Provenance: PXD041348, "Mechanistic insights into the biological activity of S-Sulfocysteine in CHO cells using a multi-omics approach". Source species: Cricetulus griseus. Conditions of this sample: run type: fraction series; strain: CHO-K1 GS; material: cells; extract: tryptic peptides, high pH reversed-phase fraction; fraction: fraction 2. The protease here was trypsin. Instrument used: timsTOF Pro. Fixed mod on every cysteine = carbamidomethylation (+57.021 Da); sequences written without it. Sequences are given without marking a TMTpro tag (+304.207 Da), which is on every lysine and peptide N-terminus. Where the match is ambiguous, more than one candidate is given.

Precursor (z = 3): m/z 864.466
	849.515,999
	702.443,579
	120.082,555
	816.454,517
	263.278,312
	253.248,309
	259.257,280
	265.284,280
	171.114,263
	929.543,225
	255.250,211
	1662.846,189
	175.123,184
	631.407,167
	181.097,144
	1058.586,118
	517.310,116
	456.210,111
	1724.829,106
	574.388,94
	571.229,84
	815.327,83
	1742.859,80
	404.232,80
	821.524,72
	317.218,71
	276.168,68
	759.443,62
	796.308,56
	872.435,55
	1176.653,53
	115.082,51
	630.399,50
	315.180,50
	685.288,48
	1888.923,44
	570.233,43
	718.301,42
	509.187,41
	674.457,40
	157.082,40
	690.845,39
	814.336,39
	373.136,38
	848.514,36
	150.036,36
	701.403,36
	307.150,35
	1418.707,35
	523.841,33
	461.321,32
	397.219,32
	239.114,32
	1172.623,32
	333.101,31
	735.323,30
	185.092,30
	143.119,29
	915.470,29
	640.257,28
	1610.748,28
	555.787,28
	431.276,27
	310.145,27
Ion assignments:
276.17	y2 +TR
404.23	y3 +Q
517.31	y4 +L
630.40	y5 +L
759.44	y6 +E
816.45	y7 +G
929.54	y8 +I
1058.59	y9 +E
1172.62	y10 +N
1742.86	y15
574.39	b3 +VGI
631.41	b4 +G
702.44	b5 +A
849.52	b6 +F
1176.65	b9 +PTE
1662.85	b13
1724.83	y15-H2O
674.46	a5
821.52	a6
143.12	int(GI-CO)
171.11	int(GI)
373.14	int(EQD)
456.21	int(PTEQ)
120.08	F immonium
ID: VGIGAFPTEQDNEIGELLQTR (high)
PTMs: only the fixed ones
Molecular formula: C107[13C]7H184N28[15N]2O38
Calculated mass: 2590.3563 Da
Share of listed intensity explained: 60%
Cleavages seen: 14 of 20
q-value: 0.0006
Order taken from the database: V1-I3, P7-E9, Q10-D11, T20-R21